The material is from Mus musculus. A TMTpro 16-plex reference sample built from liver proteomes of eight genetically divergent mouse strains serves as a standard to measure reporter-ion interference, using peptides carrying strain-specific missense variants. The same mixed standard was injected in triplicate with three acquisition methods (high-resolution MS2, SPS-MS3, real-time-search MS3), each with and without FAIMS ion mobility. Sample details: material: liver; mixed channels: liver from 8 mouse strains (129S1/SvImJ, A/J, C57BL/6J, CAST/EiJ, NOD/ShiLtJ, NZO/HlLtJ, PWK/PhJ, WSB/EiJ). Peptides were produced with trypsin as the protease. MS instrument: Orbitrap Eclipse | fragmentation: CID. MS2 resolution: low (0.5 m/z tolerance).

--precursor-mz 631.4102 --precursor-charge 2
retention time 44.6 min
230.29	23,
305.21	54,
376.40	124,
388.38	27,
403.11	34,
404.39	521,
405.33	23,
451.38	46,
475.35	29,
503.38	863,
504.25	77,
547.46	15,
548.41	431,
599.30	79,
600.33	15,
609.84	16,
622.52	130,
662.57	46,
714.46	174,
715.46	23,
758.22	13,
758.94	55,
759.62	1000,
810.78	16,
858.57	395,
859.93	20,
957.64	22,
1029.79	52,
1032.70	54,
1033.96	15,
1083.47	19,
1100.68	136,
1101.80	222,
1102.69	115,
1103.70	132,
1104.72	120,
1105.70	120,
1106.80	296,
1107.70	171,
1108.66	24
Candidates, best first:
1) [+304.2071]-VVPGPGK[+304.2071] (70%)
2) [+304.2071]-VVPGGPK[+304.2071] (15%)
Two adjacent residues could be the other way round.
Measured neutral mass: 1260.806 Da
Fragment ions under the best match: 376.40 is a1; 404.39 is b1; 405.33 is b1 isotope; 451.38 is y1; 475.35 is a2; 503.38 is b2; 504.25 is b2 isotope; 622.52 is p-H2O 2+; 662.57 is y4; 759.62 is y5; 858.57 is y6